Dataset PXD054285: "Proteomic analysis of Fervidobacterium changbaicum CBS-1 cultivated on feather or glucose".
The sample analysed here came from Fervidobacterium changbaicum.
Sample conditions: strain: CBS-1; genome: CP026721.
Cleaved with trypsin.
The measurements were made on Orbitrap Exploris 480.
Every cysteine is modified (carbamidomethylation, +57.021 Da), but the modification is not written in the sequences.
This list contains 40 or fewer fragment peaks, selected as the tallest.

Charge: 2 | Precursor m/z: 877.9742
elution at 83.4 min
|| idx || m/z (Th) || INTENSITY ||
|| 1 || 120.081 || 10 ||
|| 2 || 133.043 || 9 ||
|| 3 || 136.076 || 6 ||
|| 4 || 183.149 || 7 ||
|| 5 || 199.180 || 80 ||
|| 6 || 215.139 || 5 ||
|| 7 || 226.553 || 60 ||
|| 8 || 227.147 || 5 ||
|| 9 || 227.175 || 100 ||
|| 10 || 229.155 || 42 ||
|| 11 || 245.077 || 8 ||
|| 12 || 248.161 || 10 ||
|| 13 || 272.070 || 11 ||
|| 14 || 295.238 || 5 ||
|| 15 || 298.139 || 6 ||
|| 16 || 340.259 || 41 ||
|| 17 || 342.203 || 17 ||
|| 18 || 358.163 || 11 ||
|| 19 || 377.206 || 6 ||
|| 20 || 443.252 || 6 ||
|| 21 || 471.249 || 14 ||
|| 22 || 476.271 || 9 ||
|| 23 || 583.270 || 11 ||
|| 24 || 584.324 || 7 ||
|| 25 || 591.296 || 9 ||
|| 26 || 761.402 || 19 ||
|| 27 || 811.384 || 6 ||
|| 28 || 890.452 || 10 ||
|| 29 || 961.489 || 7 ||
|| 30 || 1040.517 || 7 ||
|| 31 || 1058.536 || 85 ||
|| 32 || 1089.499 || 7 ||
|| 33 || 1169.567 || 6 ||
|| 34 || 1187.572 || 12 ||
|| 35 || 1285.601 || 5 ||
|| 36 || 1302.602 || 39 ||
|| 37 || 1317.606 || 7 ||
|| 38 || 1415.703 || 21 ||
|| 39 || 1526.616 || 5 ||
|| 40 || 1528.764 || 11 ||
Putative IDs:
  IILLDEPAEGLDVETK 99%
Mods: none | Calculated mass: 1753.9349 Da | Precursor error: -0.6 ppm | Intensity explained: 71% | Bond coverage: 12 of 15 | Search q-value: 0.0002 | Observed mass: 1753.934 Da | Order taken from the database: G10-L11, T15-K16
Explained peaks:
248.161  y2
377.206  y3
476.271  y4
591.296  y5
761.402  y7
890.452  y8
961.489  y9
1058.536  y10
1187.572  y11
1302.602  y12
1415.703  y13
1528.764  y14
227.175  b2
340.259  b3
1040.517  y10-H2O
1169.567  y11-H2O
1285.601  y12-NH3
199.180  a2
245.077  internal DE
298.139  internal EPA
342.203  internal LLD
358.163  internal LDE
583.270  internal PAEGLD